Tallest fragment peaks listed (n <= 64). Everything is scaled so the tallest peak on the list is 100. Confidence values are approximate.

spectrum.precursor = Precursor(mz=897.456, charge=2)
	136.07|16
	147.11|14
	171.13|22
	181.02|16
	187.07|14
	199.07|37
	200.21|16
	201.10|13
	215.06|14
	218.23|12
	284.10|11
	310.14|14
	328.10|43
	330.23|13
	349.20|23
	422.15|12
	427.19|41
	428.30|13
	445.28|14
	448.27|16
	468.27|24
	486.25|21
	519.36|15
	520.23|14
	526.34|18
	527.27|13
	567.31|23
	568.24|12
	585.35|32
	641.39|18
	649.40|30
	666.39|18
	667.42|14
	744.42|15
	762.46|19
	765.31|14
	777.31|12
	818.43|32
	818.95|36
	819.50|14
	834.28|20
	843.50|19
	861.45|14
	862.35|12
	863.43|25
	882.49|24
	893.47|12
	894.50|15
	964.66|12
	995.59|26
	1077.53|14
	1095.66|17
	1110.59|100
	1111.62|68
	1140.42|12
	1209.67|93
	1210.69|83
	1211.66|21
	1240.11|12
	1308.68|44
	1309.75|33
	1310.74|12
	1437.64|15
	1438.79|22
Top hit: ASPTEVVDTDLFAVMAK [high]
Modifications: none
Molecular formula: C79H128N18O27S
Calculated mass: 1792.8917 Da
Explained intensity: 52%
Bonds covered: 12 of 16
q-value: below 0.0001
From protein: Nitroreductase (Nmar_1357, A9A2L4)
Species: Nitrosopumilus maritimus
Order taken from the database: A1-S2, P3-T4, D10-F12
Ion assignments:
1110.59	y10
1209.67	y11
1210.69	y11 M+1
1111.62	y10 M+1
1308.68	y12
1309.75	y12 M+1
818.43	y15^2
585.35	b6
649.40	y6-NH3
995.59	y9
468.27	b5-H2O
882.49	b9-H2O
567.31	b6-H2O
349.20	y3
486.25	b5
762.46	y7-NH3
666.39	y6 or b7-H2O
448.27	y4
519.36	y5
1437.64	y13
894.50	y8
147.11	y1
218.23	y2

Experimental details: The origin of the sample is Nitrosopumilus maritimus SCM1. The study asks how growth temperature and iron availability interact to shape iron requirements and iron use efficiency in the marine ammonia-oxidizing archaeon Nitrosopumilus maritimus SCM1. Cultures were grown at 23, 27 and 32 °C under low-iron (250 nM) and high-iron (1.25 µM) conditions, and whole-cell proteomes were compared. Enzyme used for proteolysis: trypsin. Spectra from Orbitrap Fusion. Fragment tolerance: 0.5 m/z.